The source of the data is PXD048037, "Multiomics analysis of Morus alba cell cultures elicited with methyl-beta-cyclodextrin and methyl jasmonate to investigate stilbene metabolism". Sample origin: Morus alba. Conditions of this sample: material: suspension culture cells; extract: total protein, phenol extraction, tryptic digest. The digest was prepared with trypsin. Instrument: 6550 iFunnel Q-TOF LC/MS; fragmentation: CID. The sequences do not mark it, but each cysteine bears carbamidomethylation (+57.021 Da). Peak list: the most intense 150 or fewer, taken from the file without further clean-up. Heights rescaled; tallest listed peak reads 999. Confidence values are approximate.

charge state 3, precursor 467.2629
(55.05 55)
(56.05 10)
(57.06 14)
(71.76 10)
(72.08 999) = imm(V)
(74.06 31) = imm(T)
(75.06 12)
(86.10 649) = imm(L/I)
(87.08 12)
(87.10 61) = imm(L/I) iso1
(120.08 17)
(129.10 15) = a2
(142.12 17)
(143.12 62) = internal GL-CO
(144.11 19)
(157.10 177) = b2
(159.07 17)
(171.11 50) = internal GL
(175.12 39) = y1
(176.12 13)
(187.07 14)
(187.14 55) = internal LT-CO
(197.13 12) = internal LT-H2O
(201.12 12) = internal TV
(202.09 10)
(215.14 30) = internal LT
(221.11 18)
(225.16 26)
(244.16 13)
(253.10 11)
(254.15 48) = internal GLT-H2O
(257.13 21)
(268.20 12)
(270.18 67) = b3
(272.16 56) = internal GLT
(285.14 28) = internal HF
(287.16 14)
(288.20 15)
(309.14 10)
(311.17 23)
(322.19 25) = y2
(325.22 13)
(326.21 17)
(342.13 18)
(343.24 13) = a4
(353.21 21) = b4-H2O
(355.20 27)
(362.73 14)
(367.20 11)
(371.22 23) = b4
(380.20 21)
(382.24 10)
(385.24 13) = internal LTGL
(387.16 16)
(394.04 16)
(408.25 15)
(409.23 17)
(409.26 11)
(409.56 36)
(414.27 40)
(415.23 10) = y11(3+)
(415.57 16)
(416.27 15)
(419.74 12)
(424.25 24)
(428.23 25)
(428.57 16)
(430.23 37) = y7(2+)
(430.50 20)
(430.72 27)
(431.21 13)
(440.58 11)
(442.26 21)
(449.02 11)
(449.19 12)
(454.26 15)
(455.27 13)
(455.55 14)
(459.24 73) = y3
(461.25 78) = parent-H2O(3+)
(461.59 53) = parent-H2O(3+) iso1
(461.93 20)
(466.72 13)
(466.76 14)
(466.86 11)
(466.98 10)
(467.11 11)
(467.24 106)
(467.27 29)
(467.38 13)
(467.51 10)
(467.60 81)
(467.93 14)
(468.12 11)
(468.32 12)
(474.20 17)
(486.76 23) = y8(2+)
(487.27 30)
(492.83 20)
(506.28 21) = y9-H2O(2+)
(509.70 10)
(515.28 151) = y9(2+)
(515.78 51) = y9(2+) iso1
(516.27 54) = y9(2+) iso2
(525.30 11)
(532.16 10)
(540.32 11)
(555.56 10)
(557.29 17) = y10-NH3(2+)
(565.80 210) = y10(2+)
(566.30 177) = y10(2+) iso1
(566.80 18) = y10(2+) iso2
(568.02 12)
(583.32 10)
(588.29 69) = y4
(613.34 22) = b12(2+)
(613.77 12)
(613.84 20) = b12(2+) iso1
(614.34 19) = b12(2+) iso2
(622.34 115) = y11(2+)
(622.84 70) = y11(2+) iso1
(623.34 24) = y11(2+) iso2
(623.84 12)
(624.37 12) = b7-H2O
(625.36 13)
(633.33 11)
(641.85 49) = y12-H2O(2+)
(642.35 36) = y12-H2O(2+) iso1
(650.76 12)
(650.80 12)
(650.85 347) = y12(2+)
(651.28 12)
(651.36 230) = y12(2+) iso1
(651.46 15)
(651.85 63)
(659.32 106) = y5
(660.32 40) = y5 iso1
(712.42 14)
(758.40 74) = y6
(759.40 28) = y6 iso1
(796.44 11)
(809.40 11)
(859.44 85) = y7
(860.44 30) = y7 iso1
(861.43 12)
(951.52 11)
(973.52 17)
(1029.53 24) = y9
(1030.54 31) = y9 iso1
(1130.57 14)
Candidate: VGLTGLTVAEHFR, 99%
Theoretical neutral mass: 1398.7619 Da | Explained intensity: 74% | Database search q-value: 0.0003 | From protein: ATP synthase subunit beta (L484_025862, W9R2H6) | Location: 308-320